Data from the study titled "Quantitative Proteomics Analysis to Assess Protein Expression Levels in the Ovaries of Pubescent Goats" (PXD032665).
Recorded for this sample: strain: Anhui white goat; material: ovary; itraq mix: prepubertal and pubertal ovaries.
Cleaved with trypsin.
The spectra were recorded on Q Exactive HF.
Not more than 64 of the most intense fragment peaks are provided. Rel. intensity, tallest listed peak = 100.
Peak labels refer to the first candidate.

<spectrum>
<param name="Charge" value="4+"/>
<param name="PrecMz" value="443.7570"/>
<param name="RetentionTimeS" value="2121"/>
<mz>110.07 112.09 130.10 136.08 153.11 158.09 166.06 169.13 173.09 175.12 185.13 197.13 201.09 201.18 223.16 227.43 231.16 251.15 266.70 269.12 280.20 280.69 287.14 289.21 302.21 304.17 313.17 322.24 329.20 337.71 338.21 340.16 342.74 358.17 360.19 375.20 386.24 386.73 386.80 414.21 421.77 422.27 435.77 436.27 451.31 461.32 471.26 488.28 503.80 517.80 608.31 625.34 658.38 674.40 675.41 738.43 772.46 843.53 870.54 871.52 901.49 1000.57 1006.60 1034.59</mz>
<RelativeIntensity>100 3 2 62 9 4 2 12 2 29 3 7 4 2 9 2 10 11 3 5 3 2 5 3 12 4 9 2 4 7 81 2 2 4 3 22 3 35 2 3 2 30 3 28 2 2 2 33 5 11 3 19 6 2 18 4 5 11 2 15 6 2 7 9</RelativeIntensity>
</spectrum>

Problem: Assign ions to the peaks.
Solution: 175.12 = y(1) +R | 375.20 = y(3) +AE | 488.28 = y(4) +L | 625.34 = y(5) +H | 313.17 = y(5)++ | 738.43 = y(6) +I | 901.49 = y(7) +Y | 1000.57 = y(8) +V | 461.32 = b(1) +(itraq8)-R | 231.16 = b(1)++ | 280.69 = b(2)++ +V | 675.41 = b(3) +D | 338.21 = b(3)++ | 772.46 = b(4) +P | 386.73 = b(4)++ | 871.52 = b(5) +V | 436.27 = b(5)++ | 1034.59 = b(6) +Y | 517.80 = b(6)++ | 158.09 = y(1)-NH3 | 287.14 = y(2)-NH3 | 358.17 = y(3)-NH3 | 471.26 = y(4)-NH3 | 608.31 = y(5)-NH3 | 304.17 = y(5)-H2O++ | 658.38 = b(3)-NH3 | 329.20 = b(3)-H2O++ | 843.53 = a(5) | 1006.60 = a(6) | 169.13 = PV-CO internal | 173.09 = AE-CO internal | 185.13 = LA internal | 197.13 = PV internal | 201.09 = AE internal | 223.16 = IH-CO internal | 251.15 = IH internal | 360.19 = PVY internal | 414.21 = YIH internal | 110.07 = imm H | 112.09 = imm R-NH3 | 136.08 = imm Y

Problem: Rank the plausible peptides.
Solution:
1. (itraq8)-RVDPVYIHLAER	secure

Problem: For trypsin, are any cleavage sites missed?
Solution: Number missed: 1, directly after R1.

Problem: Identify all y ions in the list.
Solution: y1, y3, y4, y5, y6, y7 and y8.

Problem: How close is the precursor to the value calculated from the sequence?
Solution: From the calculated m/z, 443.7585, an error of -3.3 ppm follows.